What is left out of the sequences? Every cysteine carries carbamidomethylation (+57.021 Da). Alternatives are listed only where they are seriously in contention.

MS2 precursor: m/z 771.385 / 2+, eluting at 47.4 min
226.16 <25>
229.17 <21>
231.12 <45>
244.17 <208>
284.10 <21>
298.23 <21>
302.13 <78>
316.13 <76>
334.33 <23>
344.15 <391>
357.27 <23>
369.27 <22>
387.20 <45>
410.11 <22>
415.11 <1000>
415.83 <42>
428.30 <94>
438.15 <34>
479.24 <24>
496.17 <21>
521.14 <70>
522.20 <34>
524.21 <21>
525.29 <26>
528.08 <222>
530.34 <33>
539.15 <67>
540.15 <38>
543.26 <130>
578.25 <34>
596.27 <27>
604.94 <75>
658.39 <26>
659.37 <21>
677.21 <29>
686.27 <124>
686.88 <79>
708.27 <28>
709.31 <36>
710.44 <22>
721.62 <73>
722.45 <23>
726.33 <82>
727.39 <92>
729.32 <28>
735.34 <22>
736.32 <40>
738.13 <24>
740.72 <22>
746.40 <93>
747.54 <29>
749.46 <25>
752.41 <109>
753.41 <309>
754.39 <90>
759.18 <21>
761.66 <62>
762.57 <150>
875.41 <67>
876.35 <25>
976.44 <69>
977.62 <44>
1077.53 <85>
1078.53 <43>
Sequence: VAYMTTESELNKR
ID confidence: secure
Close rivals: none
Chemical formula: C65H108N18O23S
Share of listed intensity explained: 17%
Bond coverage: 6 of 12
Neutral mass: 1540.755 Da
Peak identities: 530.34: y4; 746.40: y6; 875.41: y7; 976.44: y8; 1077.53: y9; 686.27: y11 2+; 729.32: y6-NH3; 316.13: b3-H2O; 762.57: parent-H2O 2+; 747.54: y6 isotope; 876.35: y7 isotope; 977.62: y8 isotope; 1078.53: y9 isotope

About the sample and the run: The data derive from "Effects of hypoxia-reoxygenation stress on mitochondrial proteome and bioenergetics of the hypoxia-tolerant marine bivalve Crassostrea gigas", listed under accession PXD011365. The sample is from Magallana gigas. The sample: material: gill mitochondria; extract: phosphoprotein-enriched mitochondrial proteins. For digestion, trypsin was used. Fragment ions were generated by CID. Fragment m/z values are accurate only to about 0.5.